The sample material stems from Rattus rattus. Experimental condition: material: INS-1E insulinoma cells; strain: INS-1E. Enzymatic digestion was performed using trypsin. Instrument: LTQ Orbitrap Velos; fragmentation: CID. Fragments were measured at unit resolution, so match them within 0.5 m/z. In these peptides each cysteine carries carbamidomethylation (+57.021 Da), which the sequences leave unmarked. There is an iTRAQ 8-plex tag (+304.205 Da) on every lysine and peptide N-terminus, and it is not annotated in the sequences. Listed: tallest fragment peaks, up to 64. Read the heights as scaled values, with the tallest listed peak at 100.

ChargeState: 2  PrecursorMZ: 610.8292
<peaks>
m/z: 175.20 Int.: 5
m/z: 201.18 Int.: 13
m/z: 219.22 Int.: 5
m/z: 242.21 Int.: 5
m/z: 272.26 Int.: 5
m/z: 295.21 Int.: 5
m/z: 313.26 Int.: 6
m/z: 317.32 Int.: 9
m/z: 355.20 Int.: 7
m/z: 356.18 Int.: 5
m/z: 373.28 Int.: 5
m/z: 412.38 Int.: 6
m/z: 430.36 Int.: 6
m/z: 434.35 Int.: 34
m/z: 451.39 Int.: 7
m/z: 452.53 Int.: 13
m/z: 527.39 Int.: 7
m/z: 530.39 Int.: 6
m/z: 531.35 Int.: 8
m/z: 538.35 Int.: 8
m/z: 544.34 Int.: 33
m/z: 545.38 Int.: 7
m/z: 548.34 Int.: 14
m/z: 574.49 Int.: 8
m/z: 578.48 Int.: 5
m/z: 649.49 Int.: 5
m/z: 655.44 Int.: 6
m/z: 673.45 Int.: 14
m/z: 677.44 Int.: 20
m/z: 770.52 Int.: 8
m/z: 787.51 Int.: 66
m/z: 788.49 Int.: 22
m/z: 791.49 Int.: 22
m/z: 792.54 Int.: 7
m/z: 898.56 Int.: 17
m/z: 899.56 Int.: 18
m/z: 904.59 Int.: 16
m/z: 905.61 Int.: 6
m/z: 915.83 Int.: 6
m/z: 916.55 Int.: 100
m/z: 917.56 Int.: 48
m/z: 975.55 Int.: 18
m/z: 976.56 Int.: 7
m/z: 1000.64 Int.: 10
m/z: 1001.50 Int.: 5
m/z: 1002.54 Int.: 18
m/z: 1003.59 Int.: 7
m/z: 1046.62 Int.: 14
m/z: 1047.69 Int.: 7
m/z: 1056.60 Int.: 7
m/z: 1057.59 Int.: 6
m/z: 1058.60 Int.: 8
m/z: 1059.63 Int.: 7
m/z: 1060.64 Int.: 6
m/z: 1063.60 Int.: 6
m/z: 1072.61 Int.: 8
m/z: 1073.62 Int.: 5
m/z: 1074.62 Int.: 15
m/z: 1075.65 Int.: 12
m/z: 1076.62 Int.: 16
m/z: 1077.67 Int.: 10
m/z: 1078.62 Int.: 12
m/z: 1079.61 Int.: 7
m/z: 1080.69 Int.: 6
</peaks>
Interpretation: ENENIAAR
Confidence: secure, 99%
Modifications: only the fixed ones
Formula: C43[13C]7H85N16[15N]O18
Matched intensity: 45%
Bonds covered: 7 of 7
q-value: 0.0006
Measured neutral mass: 1219.644 Da
Order not fixed by the main ion series: none
Peak labels:
<peaks>
m/z: 175.20 Int.: 5 (y1)
m/z: 201.18 Int.: 13 (?)
m/z: 219.22 Int.: 5 (?)
m/z: 242.21 Int.: 5 (?)
m/z: 272.26 Int.: 5 (?)
m/z: 295.21 Int.: 5 (?)
m/z: 313.26 Int.: 6 (?)
m/z: 317.32 Int.: 9 (y3)
m/z: 355.20 Int.: 7 (?)
m/z: 356.18 Int.: 5 (?)
m/z: 373.28 Int.: 5 (?)
m/z: 412.38 Int.: 6 (y4-H2O)
m/z: 430.36 Int.: 6 (y4)
m/z: 434.35 Int.: 34 (b1)
m/z: 451.39 Int.: 7 (?)
m/z: 452.53 Int.: 13 (?)
m/z: 527.39 Int.: 7 (y5-NH3)
m/z: 530.39 Int.: 6 (b2-H2O)
m/z: 531.35 Int.: 8 (b2-NH3)
m/z: 538.35 Int.: 8 (?)
m/z: 544.34 Int.: 33 (y5)
m/z: 545.38 Int.: 7 (y5 isotope)
m/z: 548.34 Int.: 14 (b2)
m/z: 574.49 Int.: 8 (?)
m/z: 578.48 Int.: 5 (?)
m/z: 649.49 Int.: 5 (a3)
m/z: 655.44 Int.: 6 (y6-H2O)
m/z: 673.45 Int.: 14 (y6)
m/z: 677.44 Int.: 20 (b3)
m/z: 770.52 Int.: 8 (y7-NH3)
m/z: 787.51 Int.: 66 (y7)
m/z: 788.49 Int.: 22 (y7 isotope)
m/z: 791.49 Int.: 22 (b4)
m/z: 792.54 Int.: 7 (b4 isotope)
m/z: 898.56 Int.: 17 (?)
m/z: 899.56 Int.: 18 (?)
m/z: 904.59 Int.: 16 (b5)
m/z: 905.61 Int.: 6 (b5 isotope)
m/z: 915.83 Int.: 6 (?)
m/z: 916.55 Int.: 100 (?)
m/z: 917.56 Int.: 48 (?)
m/z: 975.55 Int.: 18 (b6)
m/z: 976.56 Int.: 7 (b6 isotope)
m/z: 1000.64 Int.: 10 (?)
m/z: 1001.50 Int.: 5 (?)
m/z: 1002.54 Int.: 18 (?)
m/z: 1003.59 Int.: 7 (?)
m/z: 1046.62 Int.: 14 (b7)
m/z: 1047.69 Int.: 7 (b7 isotope)
m/z: 1056.60 Int.: 7 (?)
m/z: 1057.59 Int.: 6 (?)
m/z: 1058.60 Int.: 8 (?)
m/z: 1059.63 Int.: 7 (?)
m/z: 1060.64 Int.: 6 (?)
m/z: 1063.60 Int.: 6 (?)
m/z: 1072.61 Int.: 8 (?)
m/z: 1073.62 Int.: 5 (?)
m/z: 1074.62 Int.: 15 (?)
m/z: 1075.65 Int.: 12 (?)
m/z: 1076.62 Int.: 16 (?)
m/z: 1077.67 Int.: 10 (?)
m/z: 1078.62 Int.: 12 (?)
m/z: 1079.61 Int.: 7 (?)
m/z: 1080.69 Int.: 6 (?)
</peaks>